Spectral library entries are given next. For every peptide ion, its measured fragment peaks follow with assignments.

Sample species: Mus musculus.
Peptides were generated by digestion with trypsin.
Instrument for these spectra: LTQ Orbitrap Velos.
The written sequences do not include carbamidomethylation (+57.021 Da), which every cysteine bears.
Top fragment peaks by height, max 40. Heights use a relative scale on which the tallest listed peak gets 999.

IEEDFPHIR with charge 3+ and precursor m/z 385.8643
84.069 400
86.097 999 immonium L/I
87.079 107
102.065 151
104.053 50
110.072 299 immonium H
120.081 620 immonium F
129.100 346
130.086 141
136.075 139
147.112 159
156.084 66
158.093 50 y1-NH3+
169.118 62
175.118 342 y1+
183.132 48
185.164 101
187.139 175
195.090 65
199.121 51
202.109 57
213.116 90
215.139 87 a2+
217.119 62
225.052 100
231.097 71
235.115 132
239.095 57
241.081 78
245.107 72
251.151 59 int HI
261.660 139 y4++
266.163 63
284.174 84
285.118 73
288.204 97 y2+
356.105 54
425.262 97 y3+
522.314 297 y4+
669.378 82 y5+
Confidence: firm, 99%